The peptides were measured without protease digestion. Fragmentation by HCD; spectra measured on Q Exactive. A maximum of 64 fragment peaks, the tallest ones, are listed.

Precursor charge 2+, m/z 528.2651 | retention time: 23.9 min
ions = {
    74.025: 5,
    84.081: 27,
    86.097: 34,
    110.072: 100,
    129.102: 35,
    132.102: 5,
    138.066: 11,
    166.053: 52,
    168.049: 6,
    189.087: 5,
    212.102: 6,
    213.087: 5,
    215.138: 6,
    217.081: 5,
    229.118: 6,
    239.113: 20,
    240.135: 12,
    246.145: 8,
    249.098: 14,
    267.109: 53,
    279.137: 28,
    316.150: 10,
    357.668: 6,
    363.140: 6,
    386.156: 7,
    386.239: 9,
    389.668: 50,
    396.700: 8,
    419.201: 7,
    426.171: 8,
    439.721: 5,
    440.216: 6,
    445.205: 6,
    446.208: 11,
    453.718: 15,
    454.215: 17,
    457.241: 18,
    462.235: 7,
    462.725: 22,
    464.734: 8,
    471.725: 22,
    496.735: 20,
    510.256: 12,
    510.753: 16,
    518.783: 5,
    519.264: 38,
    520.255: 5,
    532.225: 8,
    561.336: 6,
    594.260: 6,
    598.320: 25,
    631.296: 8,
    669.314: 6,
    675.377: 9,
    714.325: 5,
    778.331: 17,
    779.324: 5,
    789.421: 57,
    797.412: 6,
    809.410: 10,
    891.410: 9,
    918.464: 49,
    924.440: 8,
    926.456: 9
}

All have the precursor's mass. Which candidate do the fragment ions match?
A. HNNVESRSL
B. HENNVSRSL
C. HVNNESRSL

Best fit: B
The b and y ions that match come to 6 for A, 8 for B and 6 for C.

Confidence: secure
Marked peaks: Imm-H at 110.072 | y7 at 789.421 | b2 at 267.109 | y8 at 918.464 | precursor-18(2+) at 519.264 | Imm-L/I at 86.097 | a2 at 239.113 | b8-18(2+) at 453.718 | b2-18 at 249.098 | y6 at 675.377 | b7(2+) at 419.201 | b5 at 594.260 | y5 at 561.336 | b3-18 at 363.140 | y1 at 132.102